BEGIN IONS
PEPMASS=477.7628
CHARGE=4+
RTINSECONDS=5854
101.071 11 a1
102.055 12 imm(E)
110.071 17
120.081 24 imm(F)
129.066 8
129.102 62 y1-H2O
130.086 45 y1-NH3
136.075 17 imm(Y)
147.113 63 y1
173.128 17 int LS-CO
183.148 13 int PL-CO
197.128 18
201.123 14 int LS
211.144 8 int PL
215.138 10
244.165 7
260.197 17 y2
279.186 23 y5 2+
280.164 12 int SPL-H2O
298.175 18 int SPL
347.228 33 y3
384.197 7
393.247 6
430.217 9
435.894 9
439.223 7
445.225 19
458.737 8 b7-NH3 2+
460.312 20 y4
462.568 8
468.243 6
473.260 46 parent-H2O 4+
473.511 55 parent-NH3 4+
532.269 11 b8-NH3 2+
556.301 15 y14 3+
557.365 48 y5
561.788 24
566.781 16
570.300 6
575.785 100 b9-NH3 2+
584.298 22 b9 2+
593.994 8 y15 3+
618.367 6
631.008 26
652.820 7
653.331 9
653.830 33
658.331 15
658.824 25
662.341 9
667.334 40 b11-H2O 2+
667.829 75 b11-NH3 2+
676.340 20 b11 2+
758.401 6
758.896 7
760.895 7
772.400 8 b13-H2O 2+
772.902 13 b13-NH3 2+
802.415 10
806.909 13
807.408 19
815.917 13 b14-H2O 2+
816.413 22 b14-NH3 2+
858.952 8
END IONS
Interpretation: QIERYSRFSPSPLSIK (confidence 99%)
Formula: C86H138N24O25
Monoisotopic mass: 1907.0265 Da
Intensity explained: 71%
Backbone bonds with an ion: 8 of 15
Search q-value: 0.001
Protein's organism: Homo sapiens

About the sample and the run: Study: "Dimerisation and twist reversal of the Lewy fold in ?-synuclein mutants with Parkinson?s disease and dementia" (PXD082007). Sampled organism(s): Homo sapiens. Conditions of this sample: material: brain; extract: sarkosyl-insoluble fraction; method: label-free LC-MS/MS, Q Exactive Plus. For digestion, trypsin was used. Fragmentation technique: HCD.